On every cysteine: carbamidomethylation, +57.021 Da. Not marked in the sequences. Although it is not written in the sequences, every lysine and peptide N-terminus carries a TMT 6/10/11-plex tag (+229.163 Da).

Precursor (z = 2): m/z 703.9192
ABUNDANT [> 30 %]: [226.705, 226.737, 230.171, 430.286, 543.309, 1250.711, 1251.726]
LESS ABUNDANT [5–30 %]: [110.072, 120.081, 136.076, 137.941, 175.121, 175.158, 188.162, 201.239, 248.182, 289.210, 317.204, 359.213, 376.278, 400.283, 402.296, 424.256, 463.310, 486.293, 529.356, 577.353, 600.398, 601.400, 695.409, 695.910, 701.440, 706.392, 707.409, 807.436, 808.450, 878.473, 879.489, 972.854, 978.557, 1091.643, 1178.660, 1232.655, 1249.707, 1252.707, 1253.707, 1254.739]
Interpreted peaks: y1 +K at 376.278, y2 +S at 463.310, y3 +N at 577.353, y4 +E at 706.392, y5 +T at 807.436, y6 +A at 878.473, b1 +S at 317.204, b2 +L at 430.286, b3 +V at 529.356, b4 +A at 600.398, b5 +T at 701.440, a1 at 289.210, a2 at 402.296, precursor-NH3++ at 695.409, tag ion at 230.171, precursor-NH3++ isotope at 695.910
Peptide matches:
* SLVATENSK (0.90)
Elemental formula: C55[13C]8H109N13[15N]2O20
Error: +4.0 ppm
Intensity explained: 40%
Bonds covered: 8 of 8
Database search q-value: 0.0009
Precursor neutral mass: 1405.824 Da
Stretches of unproven order: none

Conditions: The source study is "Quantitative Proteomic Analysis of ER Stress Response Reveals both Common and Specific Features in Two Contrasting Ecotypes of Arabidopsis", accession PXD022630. Species: Arabidopsis thaliana. Digestion enzyme: trypsin. The peptide ions were fragmented by HCD; the mass spectrometer was Q Exactive.